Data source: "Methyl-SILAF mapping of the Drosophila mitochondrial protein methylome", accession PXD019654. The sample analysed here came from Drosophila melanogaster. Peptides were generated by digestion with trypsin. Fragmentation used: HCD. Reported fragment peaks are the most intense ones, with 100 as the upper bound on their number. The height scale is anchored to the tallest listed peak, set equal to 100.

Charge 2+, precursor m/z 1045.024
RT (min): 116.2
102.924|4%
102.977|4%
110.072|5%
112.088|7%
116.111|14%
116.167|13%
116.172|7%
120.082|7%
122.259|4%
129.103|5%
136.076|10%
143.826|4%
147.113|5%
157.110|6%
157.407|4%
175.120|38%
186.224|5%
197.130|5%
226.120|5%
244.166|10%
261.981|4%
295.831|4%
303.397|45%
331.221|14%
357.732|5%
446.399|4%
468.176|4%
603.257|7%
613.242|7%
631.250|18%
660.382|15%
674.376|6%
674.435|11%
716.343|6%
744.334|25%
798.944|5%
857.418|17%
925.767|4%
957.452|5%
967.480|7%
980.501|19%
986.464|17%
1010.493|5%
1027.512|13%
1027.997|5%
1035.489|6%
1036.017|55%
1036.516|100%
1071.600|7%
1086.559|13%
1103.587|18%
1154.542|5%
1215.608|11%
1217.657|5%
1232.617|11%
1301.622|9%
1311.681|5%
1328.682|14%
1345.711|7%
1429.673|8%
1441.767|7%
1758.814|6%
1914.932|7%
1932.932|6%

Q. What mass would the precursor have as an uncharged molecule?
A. M = (m/z − 1.00728) × 2 = 2088.033 Da.

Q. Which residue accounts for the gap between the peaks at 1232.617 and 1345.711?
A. A gap of 113.094 fits leucine or isoleucine (L/I), residue mass 113.084.

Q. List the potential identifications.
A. ESNYHLLESVQESLERR (99%)

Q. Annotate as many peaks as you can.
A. 110.072 is imm H, 112.088 is imm R-NH3, 136.076 is imm Y, 157.110 is y1-H2O+, 175.120 is y1+, 331.221 is y2+, 603.257 is a5+, 613.242 is b5-H2O+, 631.250 is b5+, 660.382 is y5+, 716.343 is a6+, 744.334 is b6+, 857.418 is b7+, 980.501 is y16++, 986.464 is b8+, 1036.017 is prec-H2O++, 1036.516 is prec-NH3++, 1086.559 is y9-NH3+, 1103.587 is y9+, 1154.542 is b10-H2O+, 1215.608 is y10-NH3+, 1232.617 is y10+, 1328.682 is y11-NH3+, 1345.711 is y11+, 1429.673 is b12+, 1441.767 is y12-NH3+, 1758.814 is b15+, 1914.932 is b16+

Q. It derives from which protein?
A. Isoform C of Glutamate dehydrogenase, mitochondrial (Gdh, P54385-2), residues 453 to 469.